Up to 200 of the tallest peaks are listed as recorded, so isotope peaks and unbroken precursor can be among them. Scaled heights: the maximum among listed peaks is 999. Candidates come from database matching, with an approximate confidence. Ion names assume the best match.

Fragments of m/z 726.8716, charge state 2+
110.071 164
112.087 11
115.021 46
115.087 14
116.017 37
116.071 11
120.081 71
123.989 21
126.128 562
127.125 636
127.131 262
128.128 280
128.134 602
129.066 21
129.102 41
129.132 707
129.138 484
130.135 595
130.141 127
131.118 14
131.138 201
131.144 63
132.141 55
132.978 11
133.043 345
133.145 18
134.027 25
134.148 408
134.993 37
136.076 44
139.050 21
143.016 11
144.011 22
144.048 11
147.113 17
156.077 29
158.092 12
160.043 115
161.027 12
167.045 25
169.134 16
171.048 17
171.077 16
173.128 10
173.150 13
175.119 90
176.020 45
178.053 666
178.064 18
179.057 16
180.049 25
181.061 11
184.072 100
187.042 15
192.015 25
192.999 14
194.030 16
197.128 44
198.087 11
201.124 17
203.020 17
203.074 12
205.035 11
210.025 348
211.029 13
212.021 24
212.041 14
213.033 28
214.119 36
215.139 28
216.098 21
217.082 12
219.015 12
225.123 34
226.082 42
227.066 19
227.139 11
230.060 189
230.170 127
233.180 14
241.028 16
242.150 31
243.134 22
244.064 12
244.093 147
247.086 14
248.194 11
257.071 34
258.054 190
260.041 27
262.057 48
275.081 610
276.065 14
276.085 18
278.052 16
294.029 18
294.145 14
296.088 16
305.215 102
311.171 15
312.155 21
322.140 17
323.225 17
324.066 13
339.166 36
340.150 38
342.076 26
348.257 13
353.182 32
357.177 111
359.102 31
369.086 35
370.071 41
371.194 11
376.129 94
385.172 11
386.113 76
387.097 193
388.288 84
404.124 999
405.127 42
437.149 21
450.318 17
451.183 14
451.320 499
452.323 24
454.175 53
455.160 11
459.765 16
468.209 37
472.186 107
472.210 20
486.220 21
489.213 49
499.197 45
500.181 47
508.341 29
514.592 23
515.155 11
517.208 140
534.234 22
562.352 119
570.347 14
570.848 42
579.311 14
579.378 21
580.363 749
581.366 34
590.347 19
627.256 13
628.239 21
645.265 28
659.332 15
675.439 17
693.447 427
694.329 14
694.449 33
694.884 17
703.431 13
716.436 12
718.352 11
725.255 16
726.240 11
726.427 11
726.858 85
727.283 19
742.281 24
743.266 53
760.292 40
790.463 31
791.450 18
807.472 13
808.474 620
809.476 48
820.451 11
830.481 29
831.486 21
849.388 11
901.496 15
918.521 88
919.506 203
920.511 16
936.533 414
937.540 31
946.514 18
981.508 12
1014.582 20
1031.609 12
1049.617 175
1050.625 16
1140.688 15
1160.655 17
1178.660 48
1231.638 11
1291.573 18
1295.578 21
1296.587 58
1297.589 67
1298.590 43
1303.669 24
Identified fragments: reporter at 126.128, reporter at 127.125, reporter at 127.131, reporter at 128.128, reporter at 128.134, reporter at 129.132, reporter at 129.138, reporter at 130.135, reporter at 130.141, reporter at 131.138, reporter at 131.144, reporter at 132.141, immonium C(cam) at 133.043, reporter at 133.145, reporter at 134.148, int(EL-CO) at 215.139, int(NE-CO) at 216.098, int(EL-H2O) at 225.123, int(NE-H2O) at 226.082, int(LQ) at 242.150, int(EL) at 243.134, int(NE) at 244.093, a(2) at 247.086, b(2)-H2O at 257.071, b(2)-NH3 at 258.054, b(2) at 275.081, b(2) 13C at 276.085, tag ion at 305.215, int(NEL-H2O) at 339.166, int(ELQ-H2O) at 353.182, int(NEL) at 357.177, int(ELQ) at 371.194, a(3) at 376.129, b(3)-H2O at 386.113, b(3)-NH3 at 387.097, b(3) at 404.124, b(3) 13C at 405.127, y(1) at 451.320, y(1) 13C at 452.323, y(5)-H2O++ at 459.765, int(ELQD) at 486.220, a(4) at 489.213, b(4)-H2O at 499.197, b(4)-NH3 at 500.181, b(4) at 517.208, y(2)-H2O at 562.352, y(2) at 580.363, y(2) 13C at 581.366, b(5)-H2O at 627.256, b(5)-NH3 at 628.239, b(5) at 645.265, y(3)-H2O at 675.439, y(3) at 693.447, y(3) 13C at 694.449, prec-NH3++ at 718.352, b(6)-H2O at 742.281, b(6)-NH3 at 743.266, b(6) at 760.292, y(4)-H2O at 790.463, y(4)-NH3 at 791.450, y(4) at 808.474, y(4) 13C at 809.476, y(5)-H2O at 918.521, y(5)-NH3 at 919.506, y(5)-NH3 13C at 920.511, y(5) at 936.533, y(5) 13C at 937.540, y(6)-H2O at 1031.609, y(6) at 1049.617, y(6) 13C at 1050.625, y(7)-H2O at 1160.655, y(7) at 1178.660
Assignment: C[Carbamidomethyl]NELQDIEK[TMTpro] - 99%
Modifications: carbamidomethylation on C1 and a TMTpro tag on K9 | Chemical formula: C54[13C]7H102N14[15N]2O22S | Precursor error: +2.5 ppm | Explained intensity: 73% | Measured neutral mass: 1451.729 Da

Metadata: Organisms in this study: Acyrthosiphon pisum and Mus musculus. Carbonate membrane enrichment, NEM blocking of free cysteines, Lys-C/trypsin digestion, TMTpro labelling, SDC acid precipitation, DTT de-palmitoylation and iodoacetamide alkylation, high-pH RP fractionation into 20 fractions; nanoLC C18, Orbitrap Exploris 480, HCD. Sample details: material: tissue membrane protein fraction (pooled TMT mix of six tissues); tmt channels: kidney, heart, brain, liver, brown adipose tissue, white adipose tissue (2 replicates each), tissue mixture; extract: SDC-ACE enriched de-palmitoylated peptides; method: TMTpro labelling, high pH RP fractionation, Orbitrap Exploris 480, HCD; fraction: high pH fraction 05. Protease: trypsin. Note that fragmentation was by HCD.